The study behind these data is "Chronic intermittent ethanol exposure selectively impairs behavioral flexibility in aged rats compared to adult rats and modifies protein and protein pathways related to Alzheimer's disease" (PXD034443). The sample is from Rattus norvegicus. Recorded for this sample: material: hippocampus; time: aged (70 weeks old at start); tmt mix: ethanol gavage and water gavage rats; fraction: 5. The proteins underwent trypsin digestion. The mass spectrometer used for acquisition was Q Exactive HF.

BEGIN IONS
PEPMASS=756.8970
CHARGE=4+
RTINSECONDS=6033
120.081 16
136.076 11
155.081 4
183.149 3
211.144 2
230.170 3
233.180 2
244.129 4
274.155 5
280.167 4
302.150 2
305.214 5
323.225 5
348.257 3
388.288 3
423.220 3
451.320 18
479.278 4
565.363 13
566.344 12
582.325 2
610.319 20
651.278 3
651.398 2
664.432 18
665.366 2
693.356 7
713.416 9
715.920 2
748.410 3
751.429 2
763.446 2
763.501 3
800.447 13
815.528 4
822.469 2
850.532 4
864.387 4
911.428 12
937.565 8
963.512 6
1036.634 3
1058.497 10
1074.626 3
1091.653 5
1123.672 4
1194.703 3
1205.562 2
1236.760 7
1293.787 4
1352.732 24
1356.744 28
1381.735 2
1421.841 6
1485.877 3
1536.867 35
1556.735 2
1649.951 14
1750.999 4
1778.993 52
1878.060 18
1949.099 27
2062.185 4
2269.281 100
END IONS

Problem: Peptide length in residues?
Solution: A total of 23 residues.

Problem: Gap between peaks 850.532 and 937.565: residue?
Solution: Here the gap is 87.033, a match for serine (S) with its residue mass of 87.032.

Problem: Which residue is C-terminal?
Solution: K = lysine.

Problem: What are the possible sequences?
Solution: (tmtpro)-SSMM(ox)PGFFSDVNPLSAVSSVVNK(tmtpro)
Estimated probability: 95%

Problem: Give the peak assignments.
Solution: 120.081 is immonium F, 302.150 is PGF internal, 305.214 is tag ion, 451.320 is y1, 479.278 is b2, 565.363 is y2, 582.325 is a3, 610.319 is b3, 651.278 is PGFFSD internal, 664.432 is y3, 693.356 is b4-64, 751.429 is y12-17(2+), 763.501 is y4, 850.532 is y5, 911.428 is b6, 937.565 is y6, 1036.634 is y7, 1058.497 is b7, 1194.703 is y9, 1205.562 is b8, 1556.735 is b12-64

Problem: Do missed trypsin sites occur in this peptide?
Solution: No missed sites.

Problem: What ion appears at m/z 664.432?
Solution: m/z 664.432 is assigned as y3, that is, the last 3 residues (VNK), charge 1+.